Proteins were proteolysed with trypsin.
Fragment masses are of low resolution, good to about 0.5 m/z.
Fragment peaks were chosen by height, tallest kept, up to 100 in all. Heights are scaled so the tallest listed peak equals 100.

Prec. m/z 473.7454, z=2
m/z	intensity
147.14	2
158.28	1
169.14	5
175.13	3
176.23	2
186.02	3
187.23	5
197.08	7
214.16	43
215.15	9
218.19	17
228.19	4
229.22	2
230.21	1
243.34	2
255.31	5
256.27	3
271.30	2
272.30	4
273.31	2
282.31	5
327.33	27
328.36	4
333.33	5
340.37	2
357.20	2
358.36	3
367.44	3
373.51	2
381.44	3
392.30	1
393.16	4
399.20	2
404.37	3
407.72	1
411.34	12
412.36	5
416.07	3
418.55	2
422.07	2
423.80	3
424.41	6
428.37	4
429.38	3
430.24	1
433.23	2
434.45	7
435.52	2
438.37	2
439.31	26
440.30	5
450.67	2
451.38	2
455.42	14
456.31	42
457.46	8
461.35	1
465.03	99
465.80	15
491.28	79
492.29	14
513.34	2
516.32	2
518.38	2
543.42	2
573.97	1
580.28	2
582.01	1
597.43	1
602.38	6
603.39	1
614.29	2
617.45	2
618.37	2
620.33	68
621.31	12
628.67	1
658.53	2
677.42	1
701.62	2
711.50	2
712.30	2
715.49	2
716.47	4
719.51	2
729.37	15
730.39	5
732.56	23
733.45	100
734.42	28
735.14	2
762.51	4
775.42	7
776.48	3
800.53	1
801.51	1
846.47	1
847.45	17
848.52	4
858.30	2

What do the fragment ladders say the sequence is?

With a charge of 2+, the precursor at m/z 473.7454 amounts to 945.476 Da as a neutral molecule.

Take water plus a proton (19.018) as the start and read the y series from the C-terminus:
y1 147.14: +128.12 = K/Q
y2 218.19: +71.05 = A
y3 333.33: +115.14 = D
y5 491.28: +157.95 = a gap that fits A + S, or G + T (order open)
y6 620.33: +129.05 = E
y7 733.45: +113.12 = L/I
y8 847.45: +114.00 = N
Final y -> MH+: 99.03 = V

The b series is read from the N-terminus and starts from a proton (1.007):
b2 214.16: +213.15 = a gap that fits G + R, or N + V (order open)
b3 327.33: +113.17 = L/I
b4 456.31: +128.98 = E
b5 513.34: +57.03 = G
b7 729.37: +216.03 = a gap that fits C + L/I, or D + T, or E + S (order open)
Spacing between the final b ion and MH+ minus water: 199.10 = a gap that fits A + K/Q (order open)

b 513.34 plus y 333.33 differs from the neutral mass plus two protons by 100.82 = T

The peptide assignment is VNLEGTDAK, for which the calculated mass is 945.477 Da. The ladders do not distinguish L from I or K from Q.

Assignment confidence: high, 99%
Labelled peaks:
ion	m/z
y1 +K	147.14
y2 +A	218.19
y3 +D	333.33
y5 +GT	491.28
y6 +E	620.33
y7 +L	733.45
y8 +N	847.45
b2 +VN	214.16
b3 +L	327.33
b4 +E	456.31
b5 +G	513.34
b7 +TD	729.37
y6-H2O	602.38
y7-NH3	716.47
b2-NH3	197.08
b4-H2O	438.37
b4-NH3	439.31
p-H2O++	465.03
b4-NH3 isotope	440.30
b4 isotope	457.46
y5 isotope	492.29
y6-H2O isotope	603.39
y6 isotope	621.31
b7 isotope	730.39
y7 isotope	734.42
y8 isotope	848.52